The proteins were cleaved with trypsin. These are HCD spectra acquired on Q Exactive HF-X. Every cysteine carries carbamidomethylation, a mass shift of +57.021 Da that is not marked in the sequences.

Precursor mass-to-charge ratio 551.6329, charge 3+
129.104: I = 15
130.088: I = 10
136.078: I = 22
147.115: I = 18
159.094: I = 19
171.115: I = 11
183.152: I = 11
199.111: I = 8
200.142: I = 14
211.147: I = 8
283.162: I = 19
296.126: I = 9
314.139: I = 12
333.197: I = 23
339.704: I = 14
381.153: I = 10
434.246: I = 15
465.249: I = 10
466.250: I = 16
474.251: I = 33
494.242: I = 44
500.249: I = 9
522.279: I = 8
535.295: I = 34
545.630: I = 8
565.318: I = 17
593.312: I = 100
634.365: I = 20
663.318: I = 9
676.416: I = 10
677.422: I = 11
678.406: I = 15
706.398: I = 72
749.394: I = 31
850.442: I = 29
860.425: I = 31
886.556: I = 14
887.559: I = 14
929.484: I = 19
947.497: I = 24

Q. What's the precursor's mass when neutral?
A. Neutral mass: 1651.877 Da; formula: (m/z − 1.00728) × 3.

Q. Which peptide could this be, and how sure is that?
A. AGDHLVLPTDVTTWK
Estimated confidence: almost certain

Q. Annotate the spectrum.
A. 147.115: y1, 333.197: y2, 434.246: y3, 535.295: y4, 634.365: y5, 749.394: y6, 850.442: y7, 947.497: y8, 474.251: y8++, 381.153: b4, 494.242: b5, 593.312: b6, 706.398: b7, 129.104: y1-H2O, 130.088: y1-NH3, 929.484: y8-H2O, 465.249: y8-H2O++, 522.279: y9-NH3++, 466.250: a5, 565.318: a6, 678.406: a7, 545.630: precursor-H2O+++, 171.115: int. PT-CO, 183.152: int. LP-CO, 199.111: int. PT, 211.147: int. LP, 296.126: int. PTD-H2O, 314.139: int. PTD, 159.094: Imm-W

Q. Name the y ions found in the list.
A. y1, y2, y3, y4, y5, y6, y7 and y8.